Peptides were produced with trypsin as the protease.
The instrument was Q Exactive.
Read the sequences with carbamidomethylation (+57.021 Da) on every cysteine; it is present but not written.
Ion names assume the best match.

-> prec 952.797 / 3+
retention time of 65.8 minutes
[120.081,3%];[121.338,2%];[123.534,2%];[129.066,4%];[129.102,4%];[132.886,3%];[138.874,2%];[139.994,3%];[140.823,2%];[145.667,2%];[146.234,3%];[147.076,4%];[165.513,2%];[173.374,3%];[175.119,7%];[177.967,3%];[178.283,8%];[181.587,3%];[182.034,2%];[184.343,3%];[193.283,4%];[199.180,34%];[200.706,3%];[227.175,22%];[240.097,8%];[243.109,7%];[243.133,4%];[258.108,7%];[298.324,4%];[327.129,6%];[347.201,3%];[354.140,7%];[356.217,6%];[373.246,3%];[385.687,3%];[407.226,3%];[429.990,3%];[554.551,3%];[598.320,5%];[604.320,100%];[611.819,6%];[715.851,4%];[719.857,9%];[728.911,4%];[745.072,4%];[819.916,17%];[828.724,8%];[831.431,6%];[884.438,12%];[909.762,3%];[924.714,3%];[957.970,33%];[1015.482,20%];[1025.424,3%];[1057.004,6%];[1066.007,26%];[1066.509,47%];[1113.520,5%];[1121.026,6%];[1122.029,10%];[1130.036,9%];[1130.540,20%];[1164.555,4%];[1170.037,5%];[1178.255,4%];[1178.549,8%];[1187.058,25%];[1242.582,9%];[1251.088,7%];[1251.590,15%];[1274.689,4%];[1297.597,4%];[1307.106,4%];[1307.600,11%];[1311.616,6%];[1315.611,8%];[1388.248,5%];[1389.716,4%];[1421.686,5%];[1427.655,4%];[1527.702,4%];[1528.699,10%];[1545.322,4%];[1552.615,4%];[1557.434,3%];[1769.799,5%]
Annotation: 175.119 y1, 604.320 y5, 611.819 y10^2+, 719.857 y12^2+, 819.916 y14^2+, 884.438 y15^2+, 957.970 y16^2+, 1015.482 y17^2+, 1066.007 y18^2+, 1130.036 y19^2+, 1187.058 y20^2+, 1251.088 y21^2+, 1315.611 y22^2+, 227.175 b2, 356.217 b3, 598.320 b5, 1421.686 y12-17, 1057.004 y18-18^2+, 1121.026 y19-18^2+, 1178.549 y20-17^2+, 1242.582 y21-17^2+, 1307.106 y22-17^2+, 199.180 a2, 240.097 int(EQ-18), 243.109 int(QN), 243.133 int(LE), 258.108 int(EQ), 120.081 Imm-F, 1066.509 y18^2+ iso1, 1130.540 y19^2+ iso1, 1251.590 y21^2+ iso1, 1307.600 y22-17^2+ iso1
Top candidate: LLEQNQTDFESISEFISRDPAFNR - very strong, 99%
Theoretical neutral mass: 2855.3726 Da
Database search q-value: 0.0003
Order not shown by the fragments: S11-I12, S13-E14, F15-D19, P20-N23